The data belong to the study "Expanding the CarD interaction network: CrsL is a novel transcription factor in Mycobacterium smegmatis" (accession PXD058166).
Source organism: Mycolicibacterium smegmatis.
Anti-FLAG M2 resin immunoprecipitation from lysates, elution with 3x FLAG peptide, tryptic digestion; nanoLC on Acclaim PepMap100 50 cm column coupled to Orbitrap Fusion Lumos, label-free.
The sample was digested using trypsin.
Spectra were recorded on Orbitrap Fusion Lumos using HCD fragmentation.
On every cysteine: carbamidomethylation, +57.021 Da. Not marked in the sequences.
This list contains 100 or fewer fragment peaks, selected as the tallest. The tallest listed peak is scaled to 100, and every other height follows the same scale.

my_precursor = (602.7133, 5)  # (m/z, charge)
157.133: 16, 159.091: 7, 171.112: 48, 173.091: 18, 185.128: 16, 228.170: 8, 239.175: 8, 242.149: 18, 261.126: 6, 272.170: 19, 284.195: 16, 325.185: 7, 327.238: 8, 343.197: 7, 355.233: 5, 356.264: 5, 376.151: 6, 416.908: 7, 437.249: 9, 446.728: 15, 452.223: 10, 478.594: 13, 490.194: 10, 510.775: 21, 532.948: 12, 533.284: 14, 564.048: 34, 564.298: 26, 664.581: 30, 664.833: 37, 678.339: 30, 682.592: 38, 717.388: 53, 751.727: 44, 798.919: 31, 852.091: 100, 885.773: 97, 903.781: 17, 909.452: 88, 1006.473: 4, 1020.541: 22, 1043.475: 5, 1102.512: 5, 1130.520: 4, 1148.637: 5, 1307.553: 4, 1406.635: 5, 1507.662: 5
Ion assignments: y3 = 452.223, y7(2+) = 446.728, y8 = 1020.541, y8(2+) = 510.775, y9 = 1148.637, y12(2+) = 717.388, y12(3+) = 478.594, y13(2+) = 798.919, y13(3+) = 532.948, y18(3+) = 751.727, y21(3+) = 852.091, y22(3+) = 885.773, y23(3+) = 909.452, b2 = 171.112, b3 = 284.195, b4 = 355.233, a4 = 327.238, int(LA-28) = 157.133, int(AT) = 173.091, int(LA) = 185.128, int(VK) = 228.170, int(GLA) = 242.149, int(GLAT) = 343.197, int(VKK) = 356.264, Imm-W = 159.091, y13(3+) 13C = 533.284
Top candidate: IGLATADDIRNWSYGEVKKPETINYR
Conf.: fairly confident
PTMs: none | Formula: C134H209N37O42 | Monoisotopic mass: 3008.5356 Da | Mass error: -1.8 ppm | Matched intensity: 69% | Backbone bonds with an ion: 11 of 25 | Organism: Mycolicibacterium smegmatis